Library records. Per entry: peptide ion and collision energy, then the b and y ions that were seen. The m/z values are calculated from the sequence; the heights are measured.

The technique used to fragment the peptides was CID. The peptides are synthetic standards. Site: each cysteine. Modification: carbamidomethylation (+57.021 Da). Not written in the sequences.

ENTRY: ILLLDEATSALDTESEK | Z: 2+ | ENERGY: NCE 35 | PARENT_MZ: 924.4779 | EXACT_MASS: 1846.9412
#Product m/z	Height	Ion
340.259	1500	b3
363.187	1500	y3
453.344	800	b4
492.230	1100	y4
540.756	300	y10^2
568.370	1100	b5
576.275	100	y11^2
593.278	3101	y5
697.413	1300	b6
698.310	600	y13^2
708.305	10000	y6
754.852	500	y14^2
768.450	2800	b7
811.394	2100	y15^2
821.389	9102	y7
867.936	400	y16^2
869.498	2500	b8
892.426	7402	y8
956.530	1200	b9
979.458	9302	y9
1027.567	3899	b10
1080.505	8301	y10
1140.651	3301	b11
1151.543	4900	y11
1255.678	2000	b12
1280.585	3201	y12
1356.726	1000	b13
1395.612	5000	y13
1485.768	600	b14
1508.696	1801	y14
1572.800	200	b15
1621.780	800	y15
1701.843	400	b16

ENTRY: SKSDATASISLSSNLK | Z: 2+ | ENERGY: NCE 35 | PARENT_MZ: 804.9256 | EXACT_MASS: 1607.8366
#Product m/z	Height	Ion
260.197	200	y2
303.166	400	b3
374.240	600	y3
418.193	1600	b4
431.256	100	y8^2
461.272	1200	y4
474.735	200	b10^2
489.230	1500	b5
510.290	100	y10^2
531.277	400	b11^2
548.304	3101	y5
560.814	300	y11^2
574.793	300	b12^2
590.278	1700	b6
596.333	200	y12^2
618.309	100	b13^2
653.846	200	y13^2
661.315	4600	b7
675.331	400	b14^2
697.362	500	y14^2
731.873	1300	b15^2
748.347	10000	b8
761.410	1300	y15^2
861.504	6099	y8
948.463	8701	b10
1019.573	6499	y10
1061.547	1600	b11
1120.621	6201	y11
1148.579	800	b12
1191.658	3301	y12
1235.611	400	b13
1306.685	1700	y13
1349.654	600	b14
1393.717	6001	y14
1462.738	700	b15

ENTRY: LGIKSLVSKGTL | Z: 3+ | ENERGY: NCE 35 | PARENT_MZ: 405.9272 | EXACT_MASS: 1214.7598
#Product m/z	Height	Ion
132.102	200	y1
171.113	400	b2
253.153	700	y5^2
284.197	500	b3
290.171	200	y3
302.687	2200	y6^2
306.708	700	b6^2
356.242	2900	b7^2
399.758	1100	b8^2
412.292	100	b4
418.266	400	y4
463.805	400	b9^2
466.792	600	y9^2
492.316	900	b10^2
499.324	300	b5
505.298	10000	y5
523.334	2700	y10^2
542.840	3201	b11^2
551.845	6699	y11^2
604.366	1801	y6
612.408	4299	b6
711.476	500	b7

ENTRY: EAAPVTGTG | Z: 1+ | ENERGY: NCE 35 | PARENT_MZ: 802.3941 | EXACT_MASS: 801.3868
#Product m/z	Height	Ion
335.156	300	y4
468.245	1500	b5
531.277	10000	y6
569.293	1400	b6
602.314	2400	y7
626.314	1200	b7
727.362	3201	b8

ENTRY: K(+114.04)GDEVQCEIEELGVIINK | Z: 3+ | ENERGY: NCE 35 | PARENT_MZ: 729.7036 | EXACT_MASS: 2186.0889
#Product m/z	Height	Ion
244.166	400	y4^2
261.156	1200	y2
374.240	2200	y3
386.185	100	b6^2
415.194	200	b3
443.274	400	y8^2
466.201	300	b7^2
487.324	3501	y4
507.795	200	y9^2
530.722	700	b8^2
544.236	400	b4
564.337	500	y10^2
586.392	2300	y5
587.264	1600	b9^2
628.858	200	y11^2
643.305	10000	b5
651.785	1300	b10^2
708.874	900	y12^2
716.306	2900	b11^2
756.498	2000	y7
771.363	1100	b6
772.903	4299	y13^2
801.359	2600	b13^2
822.437	200	y14^2
850.893	5498	b14^2
885.540	1300	y8
886.959	700	y15^2
907.435	7202	b15^2
931.394	1600	b7
944.472	200	y16^2
963.977	2300	b16^2
972.983	1000	y17^2
1014.583	1600	y9
1020.999	2100	b17^2
1060.436	400	b8
1127.667	500	y10
1173.521	700	b9
1256.710	100	y11

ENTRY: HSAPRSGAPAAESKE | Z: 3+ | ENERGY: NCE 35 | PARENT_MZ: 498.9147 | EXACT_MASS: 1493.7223
#Product m/z	Height	Ion
148.060	400	y1
225.098	1300	b2
275.148	100	b5^2
276.155	700	y2
296.135	300	b3
363.187	4700	y3
366.182	600	y7^2
382.694	700	b8^2
431.220	200	b9^2
466.738	1801	b10^2
492.230	200	y4
502.257	1100	b11^2
549.289	200	b5
563.267	300	y5
566.778	10000	b12^2
600.304	1200	y12^2
610.294	5601	b13^2
634.304	200	y6
635.823	2300	y13^2
636.321	1899	b6
674.342	3899	b14^2
679.339	4500	y14^2
731.357	400	y7
764.380	1100	b8
932.470	200	b10
1003.507	200	b11